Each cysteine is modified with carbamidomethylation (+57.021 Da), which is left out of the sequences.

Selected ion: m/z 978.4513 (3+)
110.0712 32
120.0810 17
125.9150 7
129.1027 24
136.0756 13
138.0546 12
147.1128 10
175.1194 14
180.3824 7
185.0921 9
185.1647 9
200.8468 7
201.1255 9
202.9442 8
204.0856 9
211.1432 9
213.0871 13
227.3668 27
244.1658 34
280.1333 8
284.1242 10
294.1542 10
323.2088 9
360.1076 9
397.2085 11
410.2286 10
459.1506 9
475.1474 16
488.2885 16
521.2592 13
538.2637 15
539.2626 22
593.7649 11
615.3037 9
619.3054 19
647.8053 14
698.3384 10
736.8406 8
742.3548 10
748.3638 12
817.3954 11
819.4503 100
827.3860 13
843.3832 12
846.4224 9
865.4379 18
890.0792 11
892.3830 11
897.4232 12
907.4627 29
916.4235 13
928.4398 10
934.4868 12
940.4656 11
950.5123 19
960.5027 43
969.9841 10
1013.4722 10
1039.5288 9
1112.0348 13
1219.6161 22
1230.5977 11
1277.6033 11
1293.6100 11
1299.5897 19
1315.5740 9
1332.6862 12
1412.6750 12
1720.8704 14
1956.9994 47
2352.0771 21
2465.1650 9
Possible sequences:
#1 VGHMSSVELDDELLDPDM[+15.9949]DPPHPFPK (0.50)
#2 VGHM[+15.9949]SSVELDDELLDPDMDPPHPFPK (0.40)
These differ only in where the modification sits.
From protein: H(+)/Cl(-) exchange transporter 7 (CLCN7, P51798)
Position in protein: 56-81
Measured neutral mass: 2932.332 Da
Annotation, taking the likeliest candidate: 110.0712 is imm. H | 120.0810 is imm. F | 129.1027 is a(2) | 147.1128 is y(1) | 244.1658 is y(2) | 294.1542 is b(3) | 360.1076 is internal DDE | 410.2286 is y(7)++ | 475.1474 is internal DPDM[+15.9949] | 488.2885 is y(4) | 698.3384 is b(7) | 819.4503 is y(7) | 827.3860 is b(8) | 934.4868 is y(8) | 940.4656 is b(9) | 1293.6100 is y(11)

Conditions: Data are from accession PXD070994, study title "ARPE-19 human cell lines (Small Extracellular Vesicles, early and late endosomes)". Species sampled: Homo sapiens. Conditions of this sample: strain: ARPE-19; material: late endosomes; genotype: wild type. Digested with trypsin. The instrument in this experiment was Q Exactive HF.